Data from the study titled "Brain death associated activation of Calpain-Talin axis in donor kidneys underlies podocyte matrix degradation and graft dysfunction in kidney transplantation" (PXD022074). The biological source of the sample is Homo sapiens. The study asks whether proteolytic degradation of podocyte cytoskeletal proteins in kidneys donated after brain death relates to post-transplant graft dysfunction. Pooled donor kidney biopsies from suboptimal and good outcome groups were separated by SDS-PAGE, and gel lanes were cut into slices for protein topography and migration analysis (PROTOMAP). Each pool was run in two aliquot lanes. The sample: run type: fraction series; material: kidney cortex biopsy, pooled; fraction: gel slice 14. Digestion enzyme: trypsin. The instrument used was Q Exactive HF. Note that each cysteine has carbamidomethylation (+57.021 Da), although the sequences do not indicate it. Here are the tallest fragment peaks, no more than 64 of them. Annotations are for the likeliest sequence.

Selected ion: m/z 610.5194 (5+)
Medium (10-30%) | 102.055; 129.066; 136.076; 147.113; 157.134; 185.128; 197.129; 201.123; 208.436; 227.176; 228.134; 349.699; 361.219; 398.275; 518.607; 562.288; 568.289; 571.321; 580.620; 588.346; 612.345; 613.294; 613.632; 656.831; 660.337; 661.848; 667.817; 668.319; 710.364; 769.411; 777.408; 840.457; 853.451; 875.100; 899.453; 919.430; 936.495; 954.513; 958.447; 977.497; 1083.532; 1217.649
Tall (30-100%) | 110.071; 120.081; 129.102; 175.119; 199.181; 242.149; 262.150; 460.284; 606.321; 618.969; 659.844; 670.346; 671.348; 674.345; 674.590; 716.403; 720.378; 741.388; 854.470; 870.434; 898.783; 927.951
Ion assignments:
175.119 y1
262.150 y2
361.219 y3
460.284 y4
588.346 y5
716.403 y6
853.451 y7
954.513 y8
606.321 y10²⁺
720.378 y12²⁺
777.408 y13²⁺
518.607 y13³⁺
870.434 y15²⁺
580.620 y15³⁺
927.951 y16²⁺
618.969 y16³⁺
977.497 y17²⁺
875.100 y23³⁺
898.783 y24³⁺
936.495 y25³⁺
562.288 y25⁵⁺
129.066 b2
242.149 b3
571.321 y5-NH3
349.699 y6-H2O²⁺
661.848 y11-H2O²⁺
919.430 y16-NH3²⁺
157.134 int(LA-CO)
185.128 int(LA)
199.181 int(LL-CO)
227.176 int(LL)
228.134 int(QV)
102.055 imm(E)
110.071 imm(H)
Assignment: AGLLAGDRLVEVN(deam)GENVEKETHQQVVSR [98%]
Elemental formula: C128H214N40O46
Calculated monoisotopic mass: 3047.5636 Da
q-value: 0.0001
Organism: Homo sapiens
Residues whose order the peaks leave open: A1-G2, G6-E11, G14-E15, V17-E18, K19-E20